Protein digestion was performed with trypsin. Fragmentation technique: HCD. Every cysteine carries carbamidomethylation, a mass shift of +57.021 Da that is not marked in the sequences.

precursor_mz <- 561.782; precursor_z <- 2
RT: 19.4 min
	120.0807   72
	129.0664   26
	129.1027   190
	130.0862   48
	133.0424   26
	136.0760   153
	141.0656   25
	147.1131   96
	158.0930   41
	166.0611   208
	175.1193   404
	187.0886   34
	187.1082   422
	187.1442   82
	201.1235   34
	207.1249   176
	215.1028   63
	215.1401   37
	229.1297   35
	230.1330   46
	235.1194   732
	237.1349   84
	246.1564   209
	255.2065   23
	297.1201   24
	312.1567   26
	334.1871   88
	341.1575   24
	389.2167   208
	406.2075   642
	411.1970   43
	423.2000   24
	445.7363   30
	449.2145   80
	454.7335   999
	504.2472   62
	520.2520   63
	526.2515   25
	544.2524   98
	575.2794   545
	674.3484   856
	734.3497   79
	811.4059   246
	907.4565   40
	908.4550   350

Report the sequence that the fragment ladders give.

Precursor m/z 561.782, charge 2+, neutral mass 1121.549 Da.

y ladder (C-terminus first), start = water + proton (19.018):
y1 175.1193: +156.1015 = R
y3 389.2167: +214.0974 = tentatively D + V, order unknown
y4 504.2472: +115.0305 = D
y5 575.2794: +71.0322 = A
y6 674.3484: +99.0690 = V
y7 811.4059: +137.0575 = H
y8 908.4550: +97.0491 = P
Step from the last y ion to MH+: 214.10 = tentatively D + V, order unknown

b ions, from the N-terminus, starting at a proton (1.007):
b2 215.1028: +214.0955 = tentatively D + V, order unknown
b3 312.1567: +97.0539 = P
b4 449.2145: +137.0578 = H
b ion 734.3497: +285.1352 = tentatively E + R, or V + W, order unknown
Remainder from the last b ion to MH+ minus water: 370.20 = an unresolved gap

Together the steps give (214.0955 Da)PHVAD(214.0974 Da)R, with each open stretch written as its mass.

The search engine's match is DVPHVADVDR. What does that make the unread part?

214.0955 = DV (calculated 214.095)
214.0974 = VD (calculated 214.095)
Calculated mass 1121.547 Da; observed 1121.549 Da.

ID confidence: firm
Ions assigned:
454.7335 → y8++
674.3484 → y6
235.1194 → internal-PH
406.2075 → y7++
575.2794 → y5
187.1082 → a2
175.1193 → y1
908.4550 → y8
811.4059 → y7
389.2167 → y3
207.1249 → internal-PH-CO
334.1871 → internal-VPH
237.1349 → internal-HV
449.2145 → b4
734.3497 → b7
215.1028 → b2
520.2520 → internal-PHVAD
504.2472 → y4
158.0930 → y1-NH3
312.1567 → b3
423.2000 → internal-HVAD